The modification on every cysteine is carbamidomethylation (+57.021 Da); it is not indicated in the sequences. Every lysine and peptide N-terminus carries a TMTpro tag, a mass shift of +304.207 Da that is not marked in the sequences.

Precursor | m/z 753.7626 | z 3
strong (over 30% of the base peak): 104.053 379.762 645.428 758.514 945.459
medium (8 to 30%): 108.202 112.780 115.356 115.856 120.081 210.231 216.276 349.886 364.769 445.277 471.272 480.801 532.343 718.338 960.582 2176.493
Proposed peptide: GLGLIMALGALGGLSCPAQR, probable, 90%
Mods: only the fixed ones
Elemental formula: C92[13C]7H172N26[15N]2O27S2
Monoisotopic mass: 2258.2564 Da
Error: +4.2 ppm
Matched intensity: 66%
Bond coverage: 7 of 19
Protein: Solute carrier family 22 member 17 (Slc22a17, Q9D9E0)
Residues: 309-328
Taxon: Mus musculus
Precursor neutral mass: 2258.266 Da
Residues the ladder does not order: G1-G3, M6-A7, L8-L11, G12-L14, S15-C16, P17-R20
Fragment ions:
mz,ion
104.053,immonium M
471.272,y4
532.343,b3
645.428,b4
718.338,y6
758.514,b5
945.459,y9
960.582,b7

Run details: This sample is of Mus musculus origin. Experimental condition: material: medial prefrontal cortex. The sample was digested using trypsin. Mass spectrometer used: Orbitrap Fusion Lumos.